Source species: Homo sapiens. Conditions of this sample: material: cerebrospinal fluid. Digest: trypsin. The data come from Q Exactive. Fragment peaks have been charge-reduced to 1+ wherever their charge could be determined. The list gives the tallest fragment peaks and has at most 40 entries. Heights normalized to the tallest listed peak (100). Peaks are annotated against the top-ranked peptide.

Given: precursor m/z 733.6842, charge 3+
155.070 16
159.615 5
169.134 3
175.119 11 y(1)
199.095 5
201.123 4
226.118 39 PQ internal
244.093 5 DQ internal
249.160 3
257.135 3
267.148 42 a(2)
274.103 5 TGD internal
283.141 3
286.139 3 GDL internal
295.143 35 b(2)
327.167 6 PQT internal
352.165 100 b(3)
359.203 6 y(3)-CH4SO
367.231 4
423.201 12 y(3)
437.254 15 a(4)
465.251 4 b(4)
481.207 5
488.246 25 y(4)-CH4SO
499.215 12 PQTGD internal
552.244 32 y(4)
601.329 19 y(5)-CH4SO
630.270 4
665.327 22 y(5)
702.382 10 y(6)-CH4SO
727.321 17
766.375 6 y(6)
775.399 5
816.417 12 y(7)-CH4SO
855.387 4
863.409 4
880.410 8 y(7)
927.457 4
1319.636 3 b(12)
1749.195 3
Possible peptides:
* FFGLPQTGDLDQNTIETM[Oxidation]R (firm)
PTMs: oxidation on M18 | Elemental formula: C95H147N25O33S | Error: -0.3 ppm | Bonds covered: 9 of 18 | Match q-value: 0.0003 | Neutral mass: 2198.031 Da